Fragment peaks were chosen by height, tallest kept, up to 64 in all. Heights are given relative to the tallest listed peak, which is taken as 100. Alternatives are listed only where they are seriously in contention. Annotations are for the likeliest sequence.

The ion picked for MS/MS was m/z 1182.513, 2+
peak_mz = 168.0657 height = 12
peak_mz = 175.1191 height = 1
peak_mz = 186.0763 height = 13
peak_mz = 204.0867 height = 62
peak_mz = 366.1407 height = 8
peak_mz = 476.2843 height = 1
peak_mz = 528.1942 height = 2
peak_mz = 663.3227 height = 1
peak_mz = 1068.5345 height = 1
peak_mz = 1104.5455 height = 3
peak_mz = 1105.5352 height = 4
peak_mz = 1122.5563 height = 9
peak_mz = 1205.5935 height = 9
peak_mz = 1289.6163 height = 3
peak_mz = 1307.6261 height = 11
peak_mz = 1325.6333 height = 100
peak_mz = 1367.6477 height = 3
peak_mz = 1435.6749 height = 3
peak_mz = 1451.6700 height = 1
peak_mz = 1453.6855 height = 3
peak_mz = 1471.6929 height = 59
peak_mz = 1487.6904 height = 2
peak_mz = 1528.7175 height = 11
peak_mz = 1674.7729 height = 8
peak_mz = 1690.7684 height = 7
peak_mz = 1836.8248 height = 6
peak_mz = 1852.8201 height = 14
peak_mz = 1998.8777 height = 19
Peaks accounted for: HexNAc-2H2O oxonium 168.07, y1 175.12, HexNAc-H2O oxonium 186.08, HexNAc oxonium 204.09, HexHexNAc oxonium 366.14, y4 476.28, Hex2HexNAc oxonium 528.19, Y1²⁺ 663.32, Y0 1122.56, Y1 1325.63, Y1+Fuc 1471.69, Y2 1528.72, Y2+Fuc 1674.77, Y3 1690.77, Y4 1852.82
Candidates:
* EQQFN(HexNAc3Hex3Fuc1)STIR [0.90]
Modifications: an N-glycan of composition HexNAc3Hex3Fuc1 on N5; Observed mass: 2363.011 Da; Order not shown by the fragments: E1-N5, S6-I8

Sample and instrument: Taxon: Homo sapiens. Proteolytic enzyme: trypsin. Measured on Orbitrap Fusion Lumos (HCD).